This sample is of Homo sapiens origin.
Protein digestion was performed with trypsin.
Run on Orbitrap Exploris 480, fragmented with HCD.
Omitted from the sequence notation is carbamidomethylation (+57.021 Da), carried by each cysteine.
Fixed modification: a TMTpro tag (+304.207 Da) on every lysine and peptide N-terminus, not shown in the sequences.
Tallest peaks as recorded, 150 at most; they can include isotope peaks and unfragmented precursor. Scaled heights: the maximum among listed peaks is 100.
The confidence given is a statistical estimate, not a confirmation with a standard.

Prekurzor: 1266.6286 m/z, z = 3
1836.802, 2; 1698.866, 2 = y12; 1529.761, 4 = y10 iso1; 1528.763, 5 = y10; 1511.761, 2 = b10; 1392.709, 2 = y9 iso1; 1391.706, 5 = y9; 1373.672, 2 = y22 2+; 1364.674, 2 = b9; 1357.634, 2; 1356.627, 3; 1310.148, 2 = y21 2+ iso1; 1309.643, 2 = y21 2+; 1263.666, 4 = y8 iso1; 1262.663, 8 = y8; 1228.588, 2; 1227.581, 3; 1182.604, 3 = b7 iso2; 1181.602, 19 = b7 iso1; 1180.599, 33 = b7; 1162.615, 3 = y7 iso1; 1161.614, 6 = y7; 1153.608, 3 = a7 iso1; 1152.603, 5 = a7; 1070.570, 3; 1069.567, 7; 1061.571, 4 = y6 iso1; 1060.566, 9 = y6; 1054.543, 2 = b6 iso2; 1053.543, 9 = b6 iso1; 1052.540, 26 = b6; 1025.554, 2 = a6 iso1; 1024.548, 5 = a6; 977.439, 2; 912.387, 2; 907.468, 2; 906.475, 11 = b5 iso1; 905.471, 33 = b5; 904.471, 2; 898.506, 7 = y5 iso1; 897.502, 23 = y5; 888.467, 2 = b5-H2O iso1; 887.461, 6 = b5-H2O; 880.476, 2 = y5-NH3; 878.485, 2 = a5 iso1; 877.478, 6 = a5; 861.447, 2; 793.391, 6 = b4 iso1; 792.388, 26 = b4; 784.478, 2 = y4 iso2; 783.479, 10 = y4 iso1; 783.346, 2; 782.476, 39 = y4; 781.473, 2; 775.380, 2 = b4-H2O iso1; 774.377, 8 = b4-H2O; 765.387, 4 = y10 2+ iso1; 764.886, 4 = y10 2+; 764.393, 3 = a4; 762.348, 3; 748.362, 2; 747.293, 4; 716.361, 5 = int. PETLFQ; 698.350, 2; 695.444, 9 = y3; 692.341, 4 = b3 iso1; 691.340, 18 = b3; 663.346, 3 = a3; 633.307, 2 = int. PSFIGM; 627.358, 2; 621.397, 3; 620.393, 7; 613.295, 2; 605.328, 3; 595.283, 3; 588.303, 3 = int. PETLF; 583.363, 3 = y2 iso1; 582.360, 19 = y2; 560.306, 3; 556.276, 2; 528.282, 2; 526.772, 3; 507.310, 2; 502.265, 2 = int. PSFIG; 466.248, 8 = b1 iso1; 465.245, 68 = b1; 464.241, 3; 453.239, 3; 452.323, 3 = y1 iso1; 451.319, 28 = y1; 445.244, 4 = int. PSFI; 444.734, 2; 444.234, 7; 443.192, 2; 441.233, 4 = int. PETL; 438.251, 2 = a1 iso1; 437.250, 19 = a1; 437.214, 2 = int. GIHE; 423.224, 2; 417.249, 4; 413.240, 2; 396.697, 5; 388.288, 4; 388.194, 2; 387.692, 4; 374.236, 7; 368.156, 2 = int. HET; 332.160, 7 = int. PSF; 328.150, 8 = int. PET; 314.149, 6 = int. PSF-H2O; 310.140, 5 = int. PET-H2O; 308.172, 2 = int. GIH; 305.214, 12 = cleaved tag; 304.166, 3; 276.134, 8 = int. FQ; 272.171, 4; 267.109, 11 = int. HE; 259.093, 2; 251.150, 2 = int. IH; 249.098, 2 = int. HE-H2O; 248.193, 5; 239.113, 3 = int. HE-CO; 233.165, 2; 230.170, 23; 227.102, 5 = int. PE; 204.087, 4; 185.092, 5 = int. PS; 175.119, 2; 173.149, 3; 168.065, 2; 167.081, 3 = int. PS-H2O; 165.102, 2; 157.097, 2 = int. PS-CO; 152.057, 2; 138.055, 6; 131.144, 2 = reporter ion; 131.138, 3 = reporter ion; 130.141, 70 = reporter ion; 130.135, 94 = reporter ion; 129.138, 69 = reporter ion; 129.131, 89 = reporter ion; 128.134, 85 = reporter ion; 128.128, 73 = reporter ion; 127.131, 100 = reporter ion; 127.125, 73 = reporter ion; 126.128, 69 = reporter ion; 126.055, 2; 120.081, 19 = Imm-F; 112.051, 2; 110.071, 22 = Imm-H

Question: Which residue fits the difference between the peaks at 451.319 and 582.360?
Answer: gap=131.041; residue=methionine (M); residue mass=131.040

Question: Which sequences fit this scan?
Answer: CPETLFQPSFIGMESAGIHETTYN(deam)SIMK [99%]

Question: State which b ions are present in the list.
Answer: b1, b3, b4, b5, b6, b7, b9 and b10.

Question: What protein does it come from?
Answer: Actin, alpha skeletal muscle (ACTA1, P68133), residues 259 to 286 (not unique: other genes encoding it, 3).

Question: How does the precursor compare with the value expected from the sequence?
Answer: Against the calculated m/z of 1266.6289, the error is -0.2 ppm.

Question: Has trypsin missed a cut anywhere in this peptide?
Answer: None.